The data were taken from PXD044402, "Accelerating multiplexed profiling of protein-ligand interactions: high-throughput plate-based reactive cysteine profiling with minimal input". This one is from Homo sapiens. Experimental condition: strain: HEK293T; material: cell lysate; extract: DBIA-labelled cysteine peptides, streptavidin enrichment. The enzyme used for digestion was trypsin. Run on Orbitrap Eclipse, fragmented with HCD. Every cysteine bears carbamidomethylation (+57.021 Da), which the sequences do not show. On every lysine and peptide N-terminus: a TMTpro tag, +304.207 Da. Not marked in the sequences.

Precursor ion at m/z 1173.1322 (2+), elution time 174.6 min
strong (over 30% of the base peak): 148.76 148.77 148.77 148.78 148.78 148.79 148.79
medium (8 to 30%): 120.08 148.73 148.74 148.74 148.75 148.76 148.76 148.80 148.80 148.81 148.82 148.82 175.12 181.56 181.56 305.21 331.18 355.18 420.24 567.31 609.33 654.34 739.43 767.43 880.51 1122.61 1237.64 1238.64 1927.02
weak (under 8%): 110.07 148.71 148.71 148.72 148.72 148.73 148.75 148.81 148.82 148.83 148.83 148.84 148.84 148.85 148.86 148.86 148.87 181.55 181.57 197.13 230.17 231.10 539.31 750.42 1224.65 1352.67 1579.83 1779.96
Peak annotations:
m/z 175.12: y1+ +R
m/z 609.33: y5+
m/z 1122.61: y10+
m/z 1237.64: y11+ +D
m/z 1352.67: y12+ +D
m/z 420.24: b1+ +D
m/z 567.31: b2+ +F
m/z 654.34: b3+ +S
m/z 767.43: b4+ +L
m/z 880.51: b5+ +I
m/z 539.31: a2+
m/z 739.43: a4+
m/z 120.08: imm(F)
m/z 305.21: cleaved tag
Sequence: DFSLILDDVAITELSFSR
Match probability: 99%
PTMs: only the fixed ones; Share of listed intensity explained: 20%; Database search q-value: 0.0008; Source protein: Prohibitin-2 (PHB2, Q99623); Location: 174-191; Protein's organism: Homo sapiens; Neutral mass: 2344.250 Da